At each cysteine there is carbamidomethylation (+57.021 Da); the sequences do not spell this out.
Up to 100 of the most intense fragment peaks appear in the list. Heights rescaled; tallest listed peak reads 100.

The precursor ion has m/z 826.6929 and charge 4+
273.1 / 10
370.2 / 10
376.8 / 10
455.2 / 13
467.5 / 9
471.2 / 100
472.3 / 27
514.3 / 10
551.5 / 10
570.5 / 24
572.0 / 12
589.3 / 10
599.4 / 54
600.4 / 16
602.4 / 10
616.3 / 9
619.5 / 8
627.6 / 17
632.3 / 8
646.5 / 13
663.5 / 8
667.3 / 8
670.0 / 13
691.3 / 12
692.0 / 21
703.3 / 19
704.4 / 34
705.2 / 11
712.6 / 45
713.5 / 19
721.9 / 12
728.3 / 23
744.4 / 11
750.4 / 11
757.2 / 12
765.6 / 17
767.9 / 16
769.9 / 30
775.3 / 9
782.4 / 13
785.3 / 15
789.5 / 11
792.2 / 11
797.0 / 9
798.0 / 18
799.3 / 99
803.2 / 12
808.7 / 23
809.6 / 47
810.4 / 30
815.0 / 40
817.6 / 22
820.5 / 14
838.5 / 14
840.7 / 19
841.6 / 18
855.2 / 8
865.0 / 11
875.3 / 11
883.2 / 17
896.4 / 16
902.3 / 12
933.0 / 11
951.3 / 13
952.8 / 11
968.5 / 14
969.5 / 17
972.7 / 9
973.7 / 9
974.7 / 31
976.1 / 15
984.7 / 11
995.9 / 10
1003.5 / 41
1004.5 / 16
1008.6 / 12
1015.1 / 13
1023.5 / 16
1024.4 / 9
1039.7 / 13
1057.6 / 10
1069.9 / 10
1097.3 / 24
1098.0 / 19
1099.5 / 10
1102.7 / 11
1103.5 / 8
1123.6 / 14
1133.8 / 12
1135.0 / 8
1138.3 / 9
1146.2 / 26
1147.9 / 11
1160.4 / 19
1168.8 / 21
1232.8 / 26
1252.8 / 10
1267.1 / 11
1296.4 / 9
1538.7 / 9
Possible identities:
#1 YLDLLNRDHLLGDHVDGVFAAQQIKPQAR at M+1 (confidence 70%)
Measured neutral mass: 3302.742 Da (M+1 peak)
Assigned peaks: 471.2 [y4], 472.3 [y4 M+1], 599.4 [y5], 627.6 [b10^2+ or y17^3+], 712.6 [y6], 713.5 [y6 M+1], 769.9 [b13^2+], 838.5 [b14^2+], 840.7 [y7], 883.2 [y16^2+], 968.5 [y8], 1003.5 [b8], 1004.5 [b8 M+1], 1023.5 [b18^2+], 1039.7 [y9], 1097.3 [b19^2+], 1123.6 [b9-NH3 or b20-H2O^2+], 1296.4 [b23^2+], 1538.7 [b13]

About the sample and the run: The sample was taken from Cutibacterium granulosum DSM 20700. Digestion enzyme: trypsin. Instrument: Orbitrap Fusion Lumos; fragmentation: CID. Fragment tolerance: 0.5 m/z.